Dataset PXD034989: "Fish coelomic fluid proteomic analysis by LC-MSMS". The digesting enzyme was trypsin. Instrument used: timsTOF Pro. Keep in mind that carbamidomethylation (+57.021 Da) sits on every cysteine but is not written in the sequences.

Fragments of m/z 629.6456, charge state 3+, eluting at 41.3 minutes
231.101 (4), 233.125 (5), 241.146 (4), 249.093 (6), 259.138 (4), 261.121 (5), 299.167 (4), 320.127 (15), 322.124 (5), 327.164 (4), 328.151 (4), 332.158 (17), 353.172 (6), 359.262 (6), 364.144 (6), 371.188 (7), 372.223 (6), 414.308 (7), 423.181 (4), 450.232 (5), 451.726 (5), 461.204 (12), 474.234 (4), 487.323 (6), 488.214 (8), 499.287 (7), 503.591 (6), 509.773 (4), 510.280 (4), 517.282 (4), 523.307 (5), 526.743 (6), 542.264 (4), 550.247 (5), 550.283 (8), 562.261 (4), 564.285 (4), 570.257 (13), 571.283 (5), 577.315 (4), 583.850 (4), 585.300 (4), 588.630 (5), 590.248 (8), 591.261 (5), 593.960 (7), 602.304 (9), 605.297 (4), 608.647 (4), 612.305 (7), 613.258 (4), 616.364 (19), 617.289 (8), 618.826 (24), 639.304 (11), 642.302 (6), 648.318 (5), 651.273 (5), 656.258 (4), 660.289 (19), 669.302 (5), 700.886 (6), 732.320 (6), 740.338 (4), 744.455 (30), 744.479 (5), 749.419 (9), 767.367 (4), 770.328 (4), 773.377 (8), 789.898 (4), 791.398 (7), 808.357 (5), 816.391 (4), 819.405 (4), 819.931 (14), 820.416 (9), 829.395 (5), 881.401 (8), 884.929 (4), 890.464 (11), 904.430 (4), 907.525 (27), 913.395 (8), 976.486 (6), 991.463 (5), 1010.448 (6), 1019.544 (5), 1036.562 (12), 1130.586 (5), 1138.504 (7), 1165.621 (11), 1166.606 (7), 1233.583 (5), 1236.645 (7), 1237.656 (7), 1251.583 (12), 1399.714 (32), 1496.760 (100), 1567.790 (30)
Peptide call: TM[Oxidation]AAPYAEEYKEQLVK - near certain
Modifications: oxidation on M2
Molecular formula: C84H131N19O28S
Theoretical neutral mass: 1885.9132 Da
Mass error: +1.0 ppm
Explained intensity: 50%
Bonds covered: 12 of 15
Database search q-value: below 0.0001
Observed mass: 1885.915 Da
Annotated peaks: 1496.76: y12; 1399.71: y11; 744.46: y6; 1567.79: y13; 907.53: y7; 618.83: y10++; 616.36: y5; 332.16: APY internal; 320.13: b3; 819.93: y14++; 1036.56: y8; 461.20: PYAE internal; 1165.62: y9; 488.21: b5; 590.25: PYAEE internal; 1237.66: y10 M+1; 499.29: KEQL internal; 1236.65: y10; 359.26: y3; 487.32: y4; 249.09: b2; 550.25: EEYK internal; 1019.54: y8-NH3; 651.27: b6; 261.12: PY internal; 510.28: y8-NH3++; 509.77: y8-H2O++; 884.93: y15-NH3++; 327.16: b4-CH4SO